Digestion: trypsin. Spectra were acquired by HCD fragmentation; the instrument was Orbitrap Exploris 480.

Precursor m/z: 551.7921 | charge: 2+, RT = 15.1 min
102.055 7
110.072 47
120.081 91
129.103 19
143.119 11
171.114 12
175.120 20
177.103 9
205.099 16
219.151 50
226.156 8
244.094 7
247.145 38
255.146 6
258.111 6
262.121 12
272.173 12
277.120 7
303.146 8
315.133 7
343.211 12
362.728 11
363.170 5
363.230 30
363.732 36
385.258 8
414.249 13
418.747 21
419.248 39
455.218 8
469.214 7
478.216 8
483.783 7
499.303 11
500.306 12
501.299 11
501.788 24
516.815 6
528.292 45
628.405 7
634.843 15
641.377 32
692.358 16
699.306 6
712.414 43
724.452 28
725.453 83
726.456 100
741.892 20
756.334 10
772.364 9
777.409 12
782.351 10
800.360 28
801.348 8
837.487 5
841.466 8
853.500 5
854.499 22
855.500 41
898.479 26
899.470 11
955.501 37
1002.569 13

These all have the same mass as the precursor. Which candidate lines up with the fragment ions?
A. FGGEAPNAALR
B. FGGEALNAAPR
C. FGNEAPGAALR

B
The matched b and y ions number 8 for A, 11 for B and 4 for C.

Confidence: high
Peak identities: [(120.081, "Imm-F"), (528.292, "y5"), (712.414, "y7"), (955.501, "y10"), (641.377, "y6"), (898.479, "y9"), (175.120, "y1"), (205.099, "b2"), (414.249, "y4"), (262.121, "b3"), (272.173, "y2"), (343.211, "y3"), (177.103, "a2"), (244.094, "int(GGE)"), (102.055, "Imm-E"), (315.133, "int(GGEA)"), (255.146, "y2-NH3"), (258.111, "int(GEA)")]